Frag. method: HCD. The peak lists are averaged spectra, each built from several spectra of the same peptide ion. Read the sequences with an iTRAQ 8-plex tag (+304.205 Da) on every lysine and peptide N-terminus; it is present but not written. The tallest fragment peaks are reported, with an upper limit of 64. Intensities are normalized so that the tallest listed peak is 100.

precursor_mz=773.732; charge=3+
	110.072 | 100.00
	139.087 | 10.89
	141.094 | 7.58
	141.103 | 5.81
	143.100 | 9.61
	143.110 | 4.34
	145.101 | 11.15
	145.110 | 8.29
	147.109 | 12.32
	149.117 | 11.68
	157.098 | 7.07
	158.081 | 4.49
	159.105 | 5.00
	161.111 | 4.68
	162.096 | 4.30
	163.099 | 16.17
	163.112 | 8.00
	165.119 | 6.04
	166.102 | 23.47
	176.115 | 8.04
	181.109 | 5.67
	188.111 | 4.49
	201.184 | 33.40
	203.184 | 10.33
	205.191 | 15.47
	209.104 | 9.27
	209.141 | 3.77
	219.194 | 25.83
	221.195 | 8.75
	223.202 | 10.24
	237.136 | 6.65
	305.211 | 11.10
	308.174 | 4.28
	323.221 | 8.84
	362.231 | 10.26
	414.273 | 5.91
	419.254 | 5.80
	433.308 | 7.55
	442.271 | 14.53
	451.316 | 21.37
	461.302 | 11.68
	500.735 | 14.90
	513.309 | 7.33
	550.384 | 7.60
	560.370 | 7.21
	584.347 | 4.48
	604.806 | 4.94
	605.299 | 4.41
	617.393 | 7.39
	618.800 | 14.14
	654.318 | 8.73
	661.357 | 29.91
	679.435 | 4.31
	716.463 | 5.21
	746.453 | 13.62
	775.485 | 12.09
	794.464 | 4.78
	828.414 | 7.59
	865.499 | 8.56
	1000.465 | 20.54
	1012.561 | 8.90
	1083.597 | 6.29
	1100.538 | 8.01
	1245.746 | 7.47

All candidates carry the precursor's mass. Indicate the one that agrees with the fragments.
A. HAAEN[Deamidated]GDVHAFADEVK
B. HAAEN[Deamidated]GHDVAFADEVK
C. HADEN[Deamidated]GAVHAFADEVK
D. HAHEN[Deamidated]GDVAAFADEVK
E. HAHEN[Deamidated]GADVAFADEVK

A, peptide HAAEN[Deamidated]GDVHAFADEVK. Compare the matched b and y ions: 15 for A, 13 for B, 13 for C, 11 for D and 11 for E.

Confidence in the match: 99%
Fragment annotation: 110.072 immonium H, 305.211 whole tag, 308.174 int VHA, 414.273 a1, 433.308 y1-H2O, 442.271 b1, 451.316 y1, 500.735 b7^2, 513.309 b2, 550.384 y2, 584.347 b3, 618.800 b9^2, 654.318 b10^2, 679.435 y3, 794.464 y4, 828.414 b5, 865.499 y5, 1000.465 b7, 1012.561 y6, 1083.597 y7